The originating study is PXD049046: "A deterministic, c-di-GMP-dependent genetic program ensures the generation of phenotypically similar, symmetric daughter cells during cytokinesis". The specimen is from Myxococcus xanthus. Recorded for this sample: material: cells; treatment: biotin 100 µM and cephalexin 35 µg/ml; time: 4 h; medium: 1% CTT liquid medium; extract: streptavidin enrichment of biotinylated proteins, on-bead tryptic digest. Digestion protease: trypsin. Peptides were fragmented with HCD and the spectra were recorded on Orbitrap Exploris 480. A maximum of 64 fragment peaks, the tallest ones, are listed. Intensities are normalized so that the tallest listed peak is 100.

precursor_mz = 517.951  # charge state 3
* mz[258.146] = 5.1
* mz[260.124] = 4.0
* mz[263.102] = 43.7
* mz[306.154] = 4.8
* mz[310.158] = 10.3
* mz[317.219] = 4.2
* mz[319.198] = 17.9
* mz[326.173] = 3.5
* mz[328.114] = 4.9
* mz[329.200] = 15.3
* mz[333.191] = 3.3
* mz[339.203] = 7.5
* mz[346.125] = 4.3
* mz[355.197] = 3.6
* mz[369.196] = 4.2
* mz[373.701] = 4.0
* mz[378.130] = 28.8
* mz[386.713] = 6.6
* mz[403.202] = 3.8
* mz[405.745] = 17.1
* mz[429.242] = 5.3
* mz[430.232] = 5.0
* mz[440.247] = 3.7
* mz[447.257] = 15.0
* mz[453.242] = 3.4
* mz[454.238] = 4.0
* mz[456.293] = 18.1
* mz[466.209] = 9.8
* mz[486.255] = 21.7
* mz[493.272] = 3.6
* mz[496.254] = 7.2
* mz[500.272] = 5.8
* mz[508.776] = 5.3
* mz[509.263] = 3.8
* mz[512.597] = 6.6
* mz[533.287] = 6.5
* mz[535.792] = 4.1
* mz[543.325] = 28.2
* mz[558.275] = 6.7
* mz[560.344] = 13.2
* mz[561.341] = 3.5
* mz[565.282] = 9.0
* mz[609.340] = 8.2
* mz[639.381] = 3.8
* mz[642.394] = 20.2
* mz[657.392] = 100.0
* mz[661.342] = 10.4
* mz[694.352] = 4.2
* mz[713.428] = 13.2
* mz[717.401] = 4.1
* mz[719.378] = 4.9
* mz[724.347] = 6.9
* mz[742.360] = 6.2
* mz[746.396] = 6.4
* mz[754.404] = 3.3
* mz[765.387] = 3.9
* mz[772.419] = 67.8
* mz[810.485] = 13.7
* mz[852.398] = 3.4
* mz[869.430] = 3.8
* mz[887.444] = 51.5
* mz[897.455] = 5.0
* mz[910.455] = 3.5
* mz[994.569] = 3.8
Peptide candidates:
* IVEESPSPAVSPALR, strong, 90%
Mods: none
Molecular formula: C68H114N18O23
Intensity explained: 23%
Order not fixed by the main ion series: I1-S5, P6-S7, P12-R15
Ion assignments: 258.146: int(AVS), 328.114: int(EES-H2O), 346.125: int(EES), 355.197: int(SPAV), 405.745: y8++, 456.293: y4, 543.325: y5, 558.275: b5, 642.394: y6, 661.342: y13-H2O++, 713.428: y7, 724.347: b7-H2O, 742.360: b7, 810.485: y8, 910.455: b9, 994.569: y10
Probable second peptide in the scan: FDDPLQTAK, 2+, precursor 517.76. Ions: 263.102: b2, 319.198: y3, 378.130: b3, 447.257: y4, 560.344: y5, 657.392: y6, 772.419: y7, 887.444: y8